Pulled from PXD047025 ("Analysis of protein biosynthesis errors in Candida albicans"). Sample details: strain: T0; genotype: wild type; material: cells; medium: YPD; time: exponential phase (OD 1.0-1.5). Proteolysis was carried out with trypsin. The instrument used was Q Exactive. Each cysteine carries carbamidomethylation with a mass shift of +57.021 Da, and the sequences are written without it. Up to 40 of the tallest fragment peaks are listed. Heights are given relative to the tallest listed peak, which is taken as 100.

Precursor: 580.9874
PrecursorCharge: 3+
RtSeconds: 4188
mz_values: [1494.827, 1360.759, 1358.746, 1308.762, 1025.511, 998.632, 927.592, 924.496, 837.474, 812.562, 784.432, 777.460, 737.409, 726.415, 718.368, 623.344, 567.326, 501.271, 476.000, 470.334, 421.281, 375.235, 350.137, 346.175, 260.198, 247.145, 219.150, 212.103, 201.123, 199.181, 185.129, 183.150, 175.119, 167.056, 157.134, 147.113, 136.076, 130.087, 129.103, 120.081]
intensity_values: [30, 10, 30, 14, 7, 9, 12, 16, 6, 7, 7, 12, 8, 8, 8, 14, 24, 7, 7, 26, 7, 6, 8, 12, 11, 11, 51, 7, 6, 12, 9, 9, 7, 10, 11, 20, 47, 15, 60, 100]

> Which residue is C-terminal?
K, lysine.

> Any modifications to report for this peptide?
Modifications to report: none.

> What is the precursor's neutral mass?
Mass (neutral) 1739.940 Da, computed as (m/z − 1.00728) × 3.

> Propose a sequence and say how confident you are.
FVADYFADKLTPIIK [probable, 90%]

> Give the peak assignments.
{"120.081": "imm. F", "129.103": "y1-H2O", "219.150": "a2", "136.076": "imm. Y", "1494.827": "y13", "470.334": "y4", "147.113": "y1", "130.087": "y1-NH3", "1308.762": "y11", "927.592": "y8", "260.198": "y2", "247.145": "b2", "998.632": "y9", "350.137": "ADY internal", "812.562": "y7"}

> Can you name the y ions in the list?
y1, y2, y4, y7, y8, y9, y11 and y13.

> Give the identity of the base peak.
The peak at m/z 120.081 is imm. F: the immonium ion of phenylalanine.